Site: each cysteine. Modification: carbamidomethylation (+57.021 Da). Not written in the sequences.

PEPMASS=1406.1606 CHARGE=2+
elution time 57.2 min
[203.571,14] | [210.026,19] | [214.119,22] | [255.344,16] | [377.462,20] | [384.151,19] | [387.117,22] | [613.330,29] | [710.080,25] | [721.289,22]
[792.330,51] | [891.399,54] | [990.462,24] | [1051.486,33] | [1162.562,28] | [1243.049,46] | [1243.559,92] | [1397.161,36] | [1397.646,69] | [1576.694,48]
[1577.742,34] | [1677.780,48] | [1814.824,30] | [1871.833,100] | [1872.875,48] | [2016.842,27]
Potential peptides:
1. VNLPNGDMVGHTGDIEATVVACEAADR | 90%
Molecular formula: C115H187N35O43S2 | Theoretical neutral mass: 2810.2963 Da | Bonds covered: 11 of 26 | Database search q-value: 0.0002 | Measured neutral mass: 2810.307 Da
Peak identities: 214.119 b(2); 384.151 int(PNGD); 721.289 y(6); 792.330 y(7); 891.399 y(8); 990.462 y(9); 1051.486 y(20)++; 1162.562 y(11); 1243.049 y(24)++; 1243.559 y(24)++ iso1; 1397.161 precursor-H2O++; 1397.646 precursor-NH3++; 1677.780 y(16); 1814.824 y(17); 1871.833 y(18)

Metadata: Species: Arabidopsis thaliana. Conditions of this sample: strain: Col-0; material: seedlings; time: 2 weeks old. The sample was digested using trypsin. Instrument and fragmentation method: Q Exactive, HCD.